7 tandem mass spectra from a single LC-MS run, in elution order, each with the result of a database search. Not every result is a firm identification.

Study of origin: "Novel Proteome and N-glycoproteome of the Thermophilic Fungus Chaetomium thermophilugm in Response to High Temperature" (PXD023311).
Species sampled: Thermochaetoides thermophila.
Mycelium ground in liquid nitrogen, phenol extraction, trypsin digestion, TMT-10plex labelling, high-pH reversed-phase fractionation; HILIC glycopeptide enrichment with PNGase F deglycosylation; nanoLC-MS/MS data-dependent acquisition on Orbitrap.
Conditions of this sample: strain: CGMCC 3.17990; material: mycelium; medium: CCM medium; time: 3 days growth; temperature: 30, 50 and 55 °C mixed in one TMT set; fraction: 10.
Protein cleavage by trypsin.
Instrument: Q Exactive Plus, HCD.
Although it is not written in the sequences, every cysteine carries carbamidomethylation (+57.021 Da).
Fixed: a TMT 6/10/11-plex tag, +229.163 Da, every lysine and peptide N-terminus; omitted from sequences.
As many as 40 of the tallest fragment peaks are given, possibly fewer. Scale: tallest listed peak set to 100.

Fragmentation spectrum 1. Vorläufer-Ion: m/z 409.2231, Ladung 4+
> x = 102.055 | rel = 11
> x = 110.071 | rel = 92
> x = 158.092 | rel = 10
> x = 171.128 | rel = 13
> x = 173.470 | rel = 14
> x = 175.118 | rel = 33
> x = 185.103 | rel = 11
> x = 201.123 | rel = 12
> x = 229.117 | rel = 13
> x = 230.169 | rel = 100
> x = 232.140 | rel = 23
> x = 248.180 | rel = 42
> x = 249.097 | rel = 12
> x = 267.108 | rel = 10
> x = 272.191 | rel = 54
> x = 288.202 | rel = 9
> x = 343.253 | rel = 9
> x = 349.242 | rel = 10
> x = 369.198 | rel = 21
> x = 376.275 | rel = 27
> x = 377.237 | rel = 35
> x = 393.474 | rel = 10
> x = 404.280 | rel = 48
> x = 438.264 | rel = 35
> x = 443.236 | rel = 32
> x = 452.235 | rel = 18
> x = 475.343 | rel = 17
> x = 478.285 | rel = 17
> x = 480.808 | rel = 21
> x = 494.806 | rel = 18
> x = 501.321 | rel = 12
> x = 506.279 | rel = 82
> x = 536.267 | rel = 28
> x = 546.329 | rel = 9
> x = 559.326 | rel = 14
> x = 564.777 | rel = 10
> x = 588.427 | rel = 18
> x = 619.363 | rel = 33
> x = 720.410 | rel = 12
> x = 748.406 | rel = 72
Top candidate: no peptide assigned

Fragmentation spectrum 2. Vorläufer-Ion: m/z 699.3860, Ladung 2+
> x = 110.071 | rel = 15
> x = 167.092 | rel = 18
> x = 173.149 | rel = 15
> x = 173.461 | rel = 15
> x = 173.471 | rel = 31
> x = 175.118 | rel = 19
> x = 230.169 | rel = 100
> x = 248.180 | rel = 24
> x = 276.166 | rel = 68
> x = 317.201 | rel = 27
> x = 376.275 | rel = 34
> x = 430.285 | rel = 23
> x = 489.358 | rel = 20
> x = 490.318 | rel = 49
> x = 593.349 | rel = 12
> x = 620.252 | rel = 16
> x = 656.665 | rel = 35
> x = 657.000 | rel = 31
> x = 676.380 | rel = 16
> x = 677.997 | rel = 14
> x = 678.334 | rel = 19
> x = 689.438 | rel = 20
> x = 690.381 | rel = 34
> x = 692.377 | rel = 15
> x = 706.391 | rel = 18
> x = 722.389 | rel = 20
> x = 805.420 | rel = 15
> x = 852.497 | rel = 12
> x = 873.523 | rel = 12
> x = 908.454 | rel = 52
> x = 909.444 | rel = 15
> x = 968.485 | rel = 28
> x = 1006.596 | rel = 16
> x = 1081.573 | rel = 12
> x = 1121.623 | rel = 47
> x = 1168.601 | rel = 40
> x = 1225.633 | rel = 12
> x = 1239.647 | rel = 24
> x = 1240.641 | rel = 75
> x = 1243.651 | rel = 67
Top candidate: AIYDGGESK
Confidence in the match: unlikely, 25%
Alternative assignments: nothing close
Fragment ions:
230.169 whole tag
376.275 y(1)+
690.381 parent-H2O++
692.377 b(4)+
706.391 y(5)+

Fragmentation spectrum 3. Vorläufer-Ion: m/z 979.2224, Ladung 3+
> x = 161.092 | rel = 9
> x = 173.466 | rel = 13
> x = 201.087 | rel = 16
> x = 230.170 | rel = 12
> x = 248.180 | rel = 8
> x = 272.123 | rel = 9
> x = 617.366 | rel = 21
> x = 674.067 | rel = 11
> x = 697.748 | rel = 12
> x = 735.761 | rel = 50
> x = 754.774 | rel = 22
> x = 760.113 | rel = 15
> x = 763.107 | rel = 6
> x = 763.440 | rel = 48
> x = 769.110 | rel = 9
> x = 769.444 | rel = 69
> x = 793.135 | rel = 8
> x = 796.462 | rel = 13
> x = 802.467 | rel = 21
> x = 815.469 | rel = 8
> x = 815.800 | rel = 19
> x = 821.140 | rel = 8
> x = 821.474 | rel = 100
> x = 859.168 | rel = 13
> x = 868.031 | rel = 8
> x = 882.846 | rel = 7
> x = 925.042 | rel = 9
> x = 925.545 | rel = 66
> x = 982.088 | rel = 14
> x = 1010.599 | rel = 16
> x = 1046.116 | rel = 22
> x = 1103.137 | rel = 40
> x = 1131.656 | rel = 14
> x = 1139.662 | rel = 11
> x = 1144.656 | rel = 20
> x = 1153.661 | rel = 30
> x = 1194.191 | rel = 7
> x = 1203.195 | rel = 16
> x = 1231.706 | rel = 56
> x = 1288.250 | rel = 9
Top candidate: no peptide assigned

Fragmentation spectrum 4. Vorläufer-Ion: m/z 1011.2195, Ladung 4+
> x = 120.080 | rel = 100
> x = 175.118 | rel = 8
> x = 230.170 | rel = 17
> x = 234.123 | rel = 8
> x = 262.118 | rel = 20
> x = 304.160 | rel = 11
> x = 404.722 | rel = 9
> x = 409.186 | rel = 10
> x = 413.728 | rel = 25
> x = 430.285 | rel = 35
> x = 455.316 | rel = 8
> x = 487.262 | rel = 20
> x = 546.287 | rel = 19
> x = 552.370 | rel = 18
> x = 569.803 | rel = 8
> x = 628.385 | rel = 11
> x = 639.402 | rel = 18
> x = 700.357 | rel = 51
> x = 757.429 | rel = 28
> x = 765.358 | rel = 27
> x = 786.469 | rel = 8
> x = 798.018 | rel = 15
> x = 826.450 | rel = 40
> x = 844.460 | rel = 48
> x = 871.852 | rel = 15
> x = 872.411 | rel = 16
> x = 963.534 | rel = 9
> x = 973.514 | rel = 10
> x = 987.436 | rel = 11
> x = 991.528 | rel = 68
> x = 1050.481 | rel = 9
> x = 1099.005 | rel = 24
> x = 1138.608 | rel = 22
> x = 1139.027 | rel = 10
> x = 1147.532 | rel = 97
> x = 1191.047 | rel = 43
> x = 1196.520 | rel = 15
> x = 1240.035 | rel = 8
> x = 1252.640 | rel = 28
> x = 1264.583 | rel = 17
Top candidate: unknown

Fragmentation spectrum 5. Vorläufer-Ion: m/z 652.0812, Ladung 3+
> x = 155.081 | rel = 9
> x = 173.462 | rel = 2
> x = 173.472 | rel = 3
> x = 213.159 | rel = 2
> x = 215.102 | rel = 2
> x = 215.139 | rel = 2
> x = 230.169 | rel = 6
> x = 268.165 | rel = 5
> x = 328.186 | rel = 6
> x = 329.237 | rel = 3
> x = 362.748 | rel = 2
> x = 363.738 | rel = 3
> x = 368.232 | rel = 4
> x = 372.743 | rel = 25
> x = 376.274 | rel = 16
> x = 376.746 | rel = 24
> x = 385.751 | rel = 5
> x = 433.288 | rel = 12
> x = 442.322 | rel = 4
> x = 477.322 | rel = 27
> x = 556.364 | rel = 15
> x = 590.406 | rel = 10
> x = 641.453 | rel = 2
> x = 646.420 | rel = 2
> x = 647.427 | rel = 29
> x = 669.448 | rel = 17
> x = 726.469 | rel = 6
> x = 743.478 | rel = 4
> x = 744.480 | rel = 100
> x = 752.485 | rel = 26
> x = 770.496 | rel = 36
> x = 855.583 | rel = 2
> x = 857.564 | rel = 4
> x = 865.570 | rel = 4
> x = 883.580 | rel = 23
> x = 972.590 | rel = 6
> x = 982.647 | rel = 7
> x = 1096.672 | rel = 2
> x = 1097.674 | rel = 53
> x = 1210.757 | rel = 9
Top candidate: not identified

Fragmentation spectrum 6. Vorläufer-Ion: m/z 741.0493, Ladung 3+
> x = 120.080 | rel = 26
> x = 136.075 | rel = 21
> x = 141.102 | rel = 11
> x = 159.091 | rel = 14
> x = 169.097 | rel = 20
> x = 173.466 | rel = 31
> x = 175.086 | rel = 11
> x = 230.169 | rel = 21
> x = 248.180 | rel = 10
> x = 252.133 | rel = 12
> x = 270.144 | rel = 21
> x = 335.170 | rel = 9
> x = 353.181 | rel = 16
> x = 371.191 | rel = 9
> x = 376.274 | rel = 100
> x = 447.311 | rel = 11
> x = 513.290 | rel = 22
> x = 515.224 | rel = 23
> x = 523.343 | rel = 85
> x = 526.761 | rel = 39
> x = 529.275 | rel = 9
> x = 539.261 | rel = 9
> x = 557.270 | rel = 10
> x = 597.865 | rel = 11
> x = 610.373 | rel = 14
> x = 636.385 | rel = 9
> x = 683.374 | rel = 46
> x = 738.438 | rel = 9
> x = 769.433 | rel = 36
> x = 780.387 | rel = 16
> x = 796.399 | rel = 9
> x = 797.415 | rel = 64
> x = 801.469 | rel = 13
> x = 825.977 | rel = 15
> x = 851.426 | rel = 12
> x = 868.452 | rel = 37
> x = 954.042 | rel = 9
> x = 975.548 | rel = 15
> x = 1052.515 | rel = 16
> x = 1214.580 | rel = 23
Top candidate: no peptide assigned

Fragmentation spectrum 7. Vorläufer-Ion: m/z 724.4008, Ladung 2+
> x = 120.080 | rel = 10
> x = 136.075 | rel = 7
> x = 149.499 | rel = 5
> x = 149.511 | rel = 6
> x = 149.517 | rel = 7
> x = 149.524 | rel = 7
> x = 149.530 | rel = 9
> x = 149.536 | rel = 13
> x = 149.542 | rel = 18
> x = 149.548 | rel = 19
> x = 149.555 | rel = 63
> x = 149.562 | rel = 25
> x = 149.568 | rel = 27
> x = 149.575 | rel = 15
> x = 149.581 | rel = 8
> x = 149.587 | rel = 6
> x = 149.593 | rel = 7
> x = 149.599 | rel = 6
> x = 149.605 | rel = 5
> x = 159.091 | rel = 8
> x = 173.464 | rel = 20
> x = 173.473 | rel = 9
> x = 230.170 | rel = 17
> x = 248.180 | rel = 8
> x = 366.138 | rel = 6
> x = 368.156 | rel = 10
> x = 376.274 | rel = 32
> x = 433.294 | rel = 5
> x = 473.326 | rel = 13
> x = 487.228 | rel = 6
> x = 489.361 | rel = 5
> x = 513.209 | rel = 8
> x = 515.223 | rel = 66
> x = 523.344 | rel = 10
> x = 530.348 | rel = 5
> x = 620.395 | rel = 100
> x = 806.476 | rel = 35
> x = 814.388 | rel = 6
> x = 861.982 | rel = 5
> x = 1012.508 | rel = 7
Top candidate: not identified